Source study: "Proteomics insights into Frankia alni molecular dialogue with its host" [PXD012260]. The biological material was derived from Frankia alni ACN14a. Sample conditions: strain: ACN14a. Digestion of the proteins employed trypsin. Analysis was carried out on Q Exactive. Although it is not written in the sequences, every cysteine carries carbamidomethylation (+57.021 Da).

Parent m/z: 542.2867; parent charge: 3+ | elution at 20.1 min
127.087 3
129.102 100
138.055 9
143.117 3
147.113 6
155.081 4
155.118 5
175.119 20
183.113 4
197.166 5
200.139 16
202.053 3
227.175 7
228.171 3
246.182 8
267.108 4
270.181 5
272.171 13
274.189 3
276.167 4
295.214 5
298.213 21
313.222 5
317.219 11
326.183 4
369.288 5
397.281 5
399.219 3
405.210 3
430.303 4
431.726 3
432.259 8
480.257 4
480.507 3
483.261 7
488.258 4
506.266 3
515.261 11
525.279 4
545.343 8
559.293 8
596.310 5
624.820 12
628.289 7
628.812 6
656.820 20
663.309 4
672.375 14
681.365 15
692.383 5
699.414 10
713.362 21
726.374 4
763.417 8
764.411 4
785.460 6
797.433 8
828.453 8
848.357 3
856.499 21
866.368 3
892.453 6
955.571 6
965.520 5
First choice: AKLGPEHEAM[+15.9949]IGTVR [0.99]
Calculated monoisotopic mass: 1623.8403 Da
Precursor mass error: -1.2 ppm
Intensity explained: 36%
Bonds covered: 10 of 14
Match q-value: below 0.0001
Precursor neutral mass: 1623.838 Da
Order not fixed by the main ion series: A1-K2, G4-E6, G12-T13
Assigned peaks:
175.119  y1+
274.189  y2+
432.259  y4+
545.343  y5+
692.383  y6+
763.417  y7+
892.453  y8+
515.261  y9++
656.820  y12++
713.362  y13++
200.139  b2+
313.222  b3+
431.726  b8++
699.414  y7-CH4SO+
828.453  y8-CH4SO+
965.520  y9-CH4SO+
483.261  y9-CH4SO++
624.820  y12-CH4SO++
681.365  y13-CH4SO++
183.113  b2-NH3+
295.214  b3-H2O+